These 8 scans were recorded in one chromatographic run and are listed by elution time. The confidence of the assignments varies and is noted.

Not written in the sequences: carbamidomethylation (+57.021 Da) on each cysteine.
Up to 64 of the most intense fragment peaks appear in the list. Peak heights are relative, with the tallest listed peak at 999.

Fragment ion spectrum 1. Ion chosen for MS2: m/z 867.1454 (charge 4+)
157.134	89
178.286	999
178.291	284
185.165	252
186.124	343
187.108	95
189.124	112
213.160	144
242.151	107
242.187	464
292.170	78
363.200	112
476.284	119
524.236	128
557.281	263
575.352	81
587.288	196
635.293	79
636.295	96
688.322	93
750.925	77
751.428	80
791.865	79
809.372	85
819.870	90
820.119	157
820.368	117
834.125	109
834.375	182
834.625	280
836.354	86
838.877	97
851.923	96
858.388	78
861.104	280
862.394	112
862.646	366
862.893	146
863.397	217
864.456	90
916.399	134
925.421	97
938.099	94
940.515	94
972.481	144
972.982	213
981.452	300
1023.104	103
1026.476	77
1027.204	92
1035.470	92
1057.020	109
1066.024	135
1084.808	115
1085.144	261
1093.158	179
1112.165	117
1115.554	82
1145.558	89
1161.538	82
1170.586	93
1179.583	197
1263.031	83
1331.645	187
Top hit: IVGKPDSDKPSMDMDQHFN[Deamidated]GINHTFEYGDGI - long shot, 25%; or IVGKPDSDKPSMDMDQHFNGINHTFEYGDGI selected as M+1 - long shot, 5%
Neutral mass: 3464.552 Da
Peak identities, taking the likeliest candidate:
a3 242.187
prec-H2O⁴⁺ 862.646
b26³⁺ 981.452
y29³⁺ 1085.144
a2 185.165
b29³⁺ 1093.158
prec-NH3⁴⁺ 862.893
b2 213.160
y5 524.236
b30³⁺ 1112.165
y2 189.124
y16²⁺ 925.421
y30⁴⁺ 838.877
b9 940.515

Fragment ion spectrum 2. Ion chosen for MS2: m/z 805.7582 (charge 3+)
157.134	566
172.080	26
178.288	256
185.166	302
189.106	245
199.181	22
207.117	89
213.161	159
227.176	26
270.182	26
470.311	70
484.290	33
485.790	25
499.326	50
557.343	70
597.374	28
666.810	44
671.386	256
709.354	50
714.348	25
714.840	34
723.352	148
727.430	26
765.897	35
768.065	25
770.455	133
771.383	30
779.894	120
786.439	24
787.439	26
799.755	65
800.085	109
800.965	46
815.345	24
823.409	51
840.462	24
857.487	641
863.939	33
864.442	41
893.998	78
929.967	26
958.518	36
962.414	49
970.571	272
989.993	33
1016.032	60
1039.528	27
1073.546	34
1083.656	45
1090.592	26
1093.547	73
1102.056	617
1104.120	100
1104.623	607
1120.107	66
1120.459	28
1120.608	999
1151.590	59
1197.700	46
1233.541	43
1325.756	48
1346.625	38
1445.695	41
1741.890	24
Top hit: IVGDDEADFKQNLISVNSPIAR[Methyl] - very likely, 85%
Chemical formula: C105H171N29O36
Calculated mass: 2414.2442 Da
Matched intensity: 55%
Organism: Escherichia coli
Neutral mass: 2414.253 Da
Order not shown by the fragments: A7-D8, P19-R22
Peak identities:
y8 857.487
y20²⁺ 1102.056
a2 185.166
y9 970.571
y6 671.386
b2 213.161
b13²⁺ 723.352
y7 770.455
b14²⁺ 779.894
prec-NH3³⁺ 800.085
y16²⁺ 893.998
y20-NH3²⁺ 1093.547
y5 557.343
y4 470.311
prec-H2O³⁺ 799.755
y18²⁺ 1016.032
y21²⁺ 1151.590
b15²⁺ 823.409
b9 962.414
y12 1325.756
y11 1197.700
y14²⁺ 800.965
y10 1083.656
b12²⁺ 666.810
b13 1445.695
b16-H2O²⁺ M+1 864.442
y17²⁺ 958.518
y19²⁺ 1073.546
b13-NH3²⁺ 714.840
internal KQNL 484.290
b16-H2O²⁺ 863.939
b14-NH3²⁺ 771.383
b3 270.182
y13²⁺ 727.430
b17²⁺ 929.967
internal LI 227.176
b13-H2O²⁺ 714.348
y21³⁺ 768.065
y9²⁺ 485.790
y8-NH3 840.462
b8 815.345
internal LI-CO 199.181

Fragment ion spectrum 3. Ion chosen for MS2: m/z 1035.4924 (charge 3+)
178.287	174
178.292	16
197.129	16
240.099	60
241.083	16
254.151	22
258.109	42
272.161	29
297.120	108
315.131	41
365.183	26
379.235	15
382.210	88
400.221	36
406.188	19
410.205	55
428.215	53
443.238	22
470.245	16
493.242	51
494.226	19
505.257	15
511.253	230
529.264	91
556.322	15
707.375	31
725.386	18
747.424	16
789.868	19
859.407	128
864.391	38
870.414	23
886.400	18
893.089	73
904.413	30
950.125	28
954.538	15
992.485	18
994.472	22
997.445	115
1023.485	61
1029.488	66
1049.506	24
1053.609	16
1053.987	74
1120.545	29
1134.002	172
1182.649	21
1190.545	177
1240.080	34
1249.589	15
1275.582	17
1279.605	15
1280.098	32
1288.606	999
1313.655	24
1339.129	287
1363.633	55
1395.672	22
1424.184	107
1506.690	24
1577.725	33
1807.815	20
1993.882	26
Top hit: EQGLTPVLCIGETEAE[Methyl]NEAGKTEEVCAR - very likely, 90%
Chemical formula: C127H210N36O50S2
Calculated mass: 3103.4438 Da
Matched intensity: 78%
Organism: Escherichia coli
Neutral mass: 3103.455 Da
Order not shown by the fragments: E1-Q2, G11-E12, T13-E14, T22-E24, C26-R28
Peak identities:
y23²⁺ 1288.606
y24²⁺ 1339.129
b5-H2O 511.253
y21²⁺ 1190.545
y20²⁺ 1134.002
y18²⁺ 997.445
b3-H2O 297.120
y26²⁺ 1424.184
b5 529.264
y19²⁺ 1053.987
prec-H2O³⁺ 1029.488
b2-H2O 240.099
y12 1363.633
b4-H2O 410.205
b4 428.215
b2 258.109
b3 315.131
y7 864.391
a4 400.221
y22²⁺ 1240.080
y14 1577.725
y23-NH3²⁺ 1280.098
b7-H2O 707.375
y16²⁺ 904.413
y10 1120.545
internal GLT 272.161
y18 1993.882
y9 1049.506
y13 1506.690
internal GLT-H2O 254.151
y25²⁺ 1395.672
y16 1807.815
y3 406.188
b7 725.386
y8 992.485
b2-NH3 241.083
internal PV 197.129
internal PVLC 470.245
y23-H2O²⁺ 1279.605
y11 1249.589
y4 505.257

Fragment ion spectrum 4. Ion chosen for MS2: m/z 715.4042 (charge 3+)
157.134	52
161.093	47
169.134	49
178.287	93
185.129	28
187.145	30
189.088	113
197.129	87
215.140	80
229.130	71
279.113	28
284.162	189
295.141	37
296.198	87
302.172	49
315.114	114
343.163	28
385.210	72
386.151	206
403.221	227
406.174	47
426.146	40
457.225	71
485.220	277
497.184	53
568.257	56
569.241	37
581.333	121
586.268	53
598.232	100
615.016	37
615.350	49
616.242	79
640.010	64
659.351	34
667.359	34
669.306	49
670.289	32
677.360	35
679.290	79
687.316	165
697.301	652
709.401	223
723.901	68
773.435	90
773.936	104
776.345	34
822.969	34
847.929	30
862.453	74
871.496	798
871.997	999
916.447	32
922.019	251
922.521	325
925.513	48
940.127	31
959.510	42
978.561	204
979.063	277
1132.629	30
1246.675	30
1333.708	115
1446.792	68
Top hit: STLTPVVISNMDE[Methyl]IKELIK - long shot, 35%; or STLTPVVISNMDEIKE[Methyl]LIK - long shot, 35%; or STLTPVVISNMD[Methyl]EIKELIK - long shot, 15%
These differ only in where the modification sits.
Neutral mass: 2143.191 Da
Peak identities, taking the likeliest candidate:
y15²⁺ M+1 871.997
y15²⁺ 871.496
y16²⁺ M+1 922.521
y17²⁺ M+1 979.063
y16²⁺ 922.019
b4 403.221
prec-H2O³⁺ 709.401
y17²⁺ 978.561
b3-H2O 284.162
b6-H2O 581.333
y11 1333.708
b2 189.088
y13²⁺ M+1 773.936
y13²⁺ 773.435
internal PVV 296.198
b4-H2O 385.210
y12²⁺ 723.901
y12 1446.792
y16³⁺ M+1 615.350
b3 302.172
a2 161.093
y16³⁺ 615.016
y14²⁺ 822.969
y11²⁺ 667.359
y3²⁺ 187.145
y9 1132.629
y10 1246.675

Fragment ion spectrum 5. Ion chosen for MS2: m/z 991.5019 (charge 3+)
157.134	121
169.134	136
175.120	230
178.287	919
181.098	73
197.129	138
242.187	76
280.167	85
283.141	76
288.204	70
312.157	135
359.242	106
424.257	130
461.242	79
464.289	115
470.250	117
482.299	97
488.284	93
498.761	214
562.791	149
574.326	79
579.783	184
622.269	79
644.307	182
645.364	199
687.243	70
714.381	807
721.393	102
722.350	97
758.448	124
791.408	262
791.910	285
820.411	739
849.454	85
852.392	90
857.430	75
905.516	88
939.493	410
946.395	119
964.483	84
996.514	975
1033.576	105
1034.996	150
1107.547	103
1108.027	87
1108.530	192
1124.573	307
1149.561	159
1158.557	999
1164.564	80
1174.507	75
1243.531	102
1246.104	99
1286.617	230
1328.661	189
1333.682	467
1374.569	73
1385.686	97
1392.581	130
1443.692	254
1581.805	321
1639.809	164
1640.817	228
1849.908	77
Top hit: AIPTVYLFQN[Deamidated]GQPVDGFQGPQPEEAIR - very likely, 95%; or AIPTVYLFQNGQ[Deamidated]PVDGFQGPQPEEAIR - long shot, 5%
These differ only in where the modification sits.
Chemical formula: C135H202N34O42
Calculated mass: 2971.4716 Da
Matched intensity: 62%
Organism: Escherichia coli
Neutral mass: 2971.484 Da
Order not shown by the fragments: A1-V5, N10-Q12, P13-V14, G16-F17, P20-Q21, P22-E23
Peak identities, taking the likeliest candidate:
y9 996.514
y6 714.381
y15²⁺ 820.411
b12 1333.682
y8 939.493
y10 1124.573
y13 1443.692
y1 175.120
y15 M+1 1640.817
y9²⁺ 498.761
b6 645.364
y20²⁺ M+1 1108.530
y12 1328.661
internal PVDGFQ 644.307
y15 1639.809
y10²⁺ 562.791
internal PV 197.129
internal PV-CO 169.134
internal PVD 312.157
b7 758.448
a2 157.134
y8²⁺ 470.250
b5-H2O 464.289
y3 359.242
b9 1033.576
y10-NH3 1107.547
internal PTVYLF 721.393
y22²⁺ 1246.104
y25-H2O²⁺ 1385.686
b5 482.299
y13²⁺ 722.350
y4 488.284
b8 905.516
y20²⁺ 1108.027
y21²⁺ 1164.564
y8-H2O²⁺ 461.242
internal PTVYL 574.326
internal GQP 283.141
y2 288.204

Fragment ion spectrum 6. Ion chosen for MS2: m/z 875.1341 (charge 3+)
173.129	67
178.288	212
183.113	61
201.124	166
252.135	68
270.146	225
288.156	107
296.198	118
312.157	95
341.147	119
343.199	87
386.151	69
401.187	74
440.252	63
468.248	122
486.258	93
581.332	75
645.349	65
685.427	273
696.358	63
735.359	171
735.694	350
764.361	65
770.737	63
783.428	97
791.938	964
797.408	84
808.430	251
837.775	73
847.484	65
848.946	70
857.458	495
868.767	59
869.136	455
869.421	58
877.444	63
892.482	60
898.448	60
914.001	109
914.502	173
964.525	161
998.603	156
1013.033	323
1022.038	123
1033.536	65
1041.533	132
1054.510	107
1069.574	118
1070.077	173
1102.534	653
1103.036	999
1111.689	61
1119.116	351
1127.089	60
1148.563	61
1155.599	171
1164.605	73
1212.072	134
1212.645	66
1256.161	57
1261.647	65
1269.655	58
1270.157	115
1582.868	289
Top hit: LSLGDLD[Dehydrated]TLMPQDMINAKPISAAVK - long shot, 35%
Neutral mass: 2622.380 Da
Peak identities:
y15²⁺ 791.938
y16²⁺ 857.458
prec-H2O³⁺ 869.136
y19²⁺ 1013.033
y15 1582.868
y7 685.427
y23³⁺ 808.430
y17²⁺ M+1 914.502
y20²⁺ M+1 1070.077
y22²⁺ 1155.599
b2 201.124
y18²⁺ 964.525
y10 998.603
b10 1041.533
b5-H2O 468.248
internal PQD 341.147
b3-H2O 296.198
y20²⁺ 1069.574
y17²⁺ 914.001
y15-NH3²⁺ 783.428
internal LD[Dehydrated]T 312.157
b5 486.258
internal ISAA 343.199
b8 797.408
b6-H2O 581.332
y16-NH3²⁺ 848.946
a2 173.129
b7 696.358
y22³⁺ 770.737
internal PISAA 440.252
y11 1111.689
b2-H2O 183.113
y21²⁺ 1127.089
b9-H2O 892.482

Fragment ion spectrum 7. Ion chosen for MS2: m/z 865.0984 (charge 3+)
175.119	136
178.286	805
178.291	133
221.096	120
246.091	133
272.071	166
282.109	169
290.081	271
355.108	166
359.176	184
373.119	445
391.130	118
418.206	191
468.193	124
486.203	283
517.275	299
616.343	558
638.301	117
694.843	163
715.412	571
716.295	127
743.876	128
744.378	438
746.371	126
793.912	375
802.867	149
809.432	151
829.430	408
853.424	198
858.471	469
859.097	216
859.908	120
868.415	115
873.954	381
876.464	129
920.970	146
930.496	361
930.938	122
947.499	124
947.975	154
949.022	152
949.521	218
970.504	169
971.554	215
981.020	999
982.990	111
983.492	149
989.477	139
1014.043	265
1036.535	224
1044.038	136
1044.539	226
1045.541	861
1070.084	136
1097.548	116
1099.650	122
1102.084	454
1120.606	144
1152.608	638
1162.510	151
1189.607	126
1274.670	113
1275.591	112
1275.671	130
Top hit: ECTLETLEEM[Oxidation]LEKLE[Methyl]VVVNER - very likely, 90%
Chemical formula: C109H185N27O41S2
Calculated mass: 2592.2663 Da
Matched intensity: 61%
Organism: Escherichia coli
Neutral mass: 2592.273 Da
Order not shown by the fragments: E1-C2, E9-E12, N19-E20
Peak identities:
y16²⁺ 981.020
y17²⁺ 1045.541
y19²⁺ 1152.608
y6 715.412
y5 616.343
y7 858.471
y18²⁺ 1102.084
b3-H2O 373.119
y14²⁺ 873.954
y15²⁺ 930.496
y4 517.275
b4-H2O 486.203
b2 290.081
y17-H2O²⁺ 1036.535
y16-CH4SO²⁺ M+1 949.521
prec-H2O³⁺ 859.097
y8 971.554
y3 418.206
b2-H2O 272.071
y16-CH4SO²⁺ 949.022
y13²⁺ 809.432
b13-H2O²⁺ 802.867
y19-CH4SO²⁺ 1120.606
b16²⁺ 989.477
y18-CH4SO²⁺ 1070.084
y1 175.119
b6-H2O 716.295
y9 1099.650
b15-H2O²⁺ 930.938
b14-NH3²⁺ 859.908
b3 391.130
b14²⁺ 868.415

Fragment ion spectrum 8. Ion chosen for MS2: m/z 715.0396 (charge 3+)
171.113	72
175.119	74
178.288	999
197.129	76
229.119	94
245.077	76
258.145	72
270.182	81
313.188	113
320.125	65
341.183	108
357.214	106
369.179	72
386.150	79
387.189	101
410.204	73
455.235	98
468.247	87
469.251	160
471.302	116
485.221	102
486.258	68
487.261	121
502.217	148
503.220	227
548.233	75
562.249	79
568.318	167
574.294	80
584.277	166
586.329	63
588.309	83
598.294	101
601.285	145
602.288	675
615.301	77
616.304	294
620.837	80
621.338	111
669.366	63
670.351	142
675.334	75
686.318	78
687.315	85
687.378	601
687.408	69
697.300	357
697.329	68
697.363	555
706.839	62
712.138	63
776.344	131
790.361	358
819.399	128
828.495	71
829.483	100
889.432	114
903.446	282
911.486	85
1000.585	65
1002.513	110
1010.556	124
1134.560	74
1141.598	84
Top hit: VVNVGDVVEVMVLDIDE[Methyl]ER - long shot, 15%; or VVNVGDVVEVMVLDIDEE[Methyl]R - long shot, 15%; or VVNVGDVVEVMVLDID[Methyl]EER - long shot, 5%
These differ only in where the modification sits.
Neutral mass: 2142.097 Da
Peak identities, taking the likeliest candidate:
y6 790.361
y7 903.446
b10 1010.556
b3 313.188
y8 1002.513
b9 911.486
b11 1141.598
y4 562.249
y5 675.334
y1 175.119

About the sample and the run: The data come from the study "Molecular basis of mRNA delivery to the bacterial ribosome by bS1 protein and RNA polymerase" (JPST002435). The sample is from Escherichia coli. Whole-cell cross-linking of E. coli, RpoB pull-down, digestion, peptide size-exclusion chromatography fractionation; LC-MS/MS on Orbitrap Fusion Lumos. Sample details: fraction: peptide SEC fraction 7. The protease used was trypsin. Instrument used: Orbitrap Fusion Lumos. Fragmentation used: HCD.